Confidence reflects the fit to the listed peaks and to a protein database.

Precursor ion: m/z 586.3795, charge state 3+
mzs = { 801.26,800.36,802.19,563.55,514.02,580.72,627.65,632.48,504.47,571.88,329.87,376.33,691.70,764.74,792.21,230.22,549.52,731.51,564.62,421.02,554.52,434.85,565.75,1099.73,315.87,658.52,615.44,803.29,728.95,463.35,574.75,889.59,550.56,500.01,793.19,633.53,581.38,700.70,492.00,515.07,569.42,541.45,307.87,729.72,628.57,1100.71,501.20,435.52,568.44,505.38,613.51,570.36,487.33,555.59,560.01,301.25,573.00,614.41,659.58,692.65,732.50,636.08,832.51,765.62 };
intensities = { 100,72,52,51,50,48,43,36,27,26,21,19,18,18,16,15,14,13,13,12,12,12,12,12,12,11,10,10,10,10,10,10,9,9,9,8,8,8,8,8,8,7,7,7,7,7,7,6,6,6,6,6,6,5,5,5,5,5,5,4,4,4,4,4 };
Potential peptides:
1. [+229.1629]-AK[+229.1629]PLGTVQQK[+229.1629] (prob. 0.99)
PTMs: a TMT 6/10/11-plex tag on the N-terminus, a TMT 6/10/11-plex tag on K2 and a TMT 6/10/11-plex tag on K10 | Mass error: -0.7 ppm | Explained intensity: 46% | Cleavages seen: 8 of 9 | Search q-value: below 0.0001 | Protein: HEAT repeat-containing protein 1 (HEATR1, Q9H583) | Residues: 1171-1180
Ions assigned: 376.33 is y1 +K[+229.1629]; 504.47 is y2 +Q; 632.48 is y3 +Q; 731.51 is y4 +V; 832.51 is y5 +T; 889.59 is y6 +G; 1099.73 is y8 +PL; 728.95 is y9++ +K[+229.1629]; 301.25 is b1 +[+229.1629]-A; 658.52 is b2 +K[+229.1629]; 329.87 is b2++; 434.85 is b4++ +PL; 463.35 is b5++ +G; 514.02 is b6++ +T; 563.55 is b7++ +V; 627.65 is b8++ +Q; 691.70 is b9++ +Q; 487.33 is y2-NH3; 615.44 is y3-NH3; 541.45 is y8-H2O++; 554.52 is b7-H2O++; 580.72 is precursor-H2O+++; 505.38 is y2 isotope; 633.53 is y3 isotope; 659.58 is b2 isotope; 732.50 is y4 isotope; 1100.71 is y8 isotope

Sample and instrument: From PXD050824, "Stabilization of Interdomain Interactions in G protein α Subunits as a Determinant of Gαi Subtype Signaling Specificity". The sample was sourced from Homo sapiens. The protease here was trypsin. Mass spectrometer: Orbitrap Fusion. Fragmentation method: CID. Low-resolution MS/MS; allow 0.5 m/z on fragment masses.